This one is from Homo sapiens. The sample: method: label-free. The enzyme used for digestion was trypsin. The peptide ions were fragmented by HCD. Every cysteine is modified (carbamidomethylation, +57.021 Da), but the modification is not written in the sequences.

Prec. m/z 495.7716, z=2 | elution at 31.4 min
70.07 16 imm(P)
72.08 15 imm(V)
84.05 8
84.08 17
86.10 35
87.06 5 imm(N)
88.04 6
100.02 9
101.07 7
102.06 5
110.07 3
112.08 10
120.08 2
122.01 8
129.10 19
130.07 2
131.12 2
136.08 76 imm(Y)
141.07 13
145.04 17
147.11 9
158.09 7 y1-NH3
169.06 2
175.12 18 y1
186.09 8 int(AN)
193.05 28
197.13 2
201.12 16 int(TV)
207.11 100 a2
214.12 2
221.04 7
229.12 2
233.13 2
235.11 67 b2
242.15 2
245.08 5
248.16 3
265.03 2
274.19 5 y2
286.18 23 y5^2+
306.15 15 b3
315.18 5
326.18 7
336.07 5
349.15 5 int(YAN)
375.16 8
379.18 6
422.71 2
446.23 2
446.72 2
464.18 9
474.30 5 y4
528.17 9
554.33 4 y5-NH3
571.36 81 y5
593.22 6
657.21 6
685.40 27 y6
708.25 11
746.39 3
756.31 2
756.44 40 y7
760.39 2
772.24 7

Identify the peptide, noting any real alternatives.
  AYANPTVVR (confidence 99%)

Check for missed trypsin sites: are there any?
No site was missed.

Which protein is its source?
F-box only protein 11 (FBXO11, Q86XK2), residues 486 to 494.

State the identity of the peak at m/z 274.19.
At m/z 274.19 the ion is y2, which denotes the last 2 residues (VR), charge 1+.

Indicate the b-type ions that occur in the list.
b2 and b3.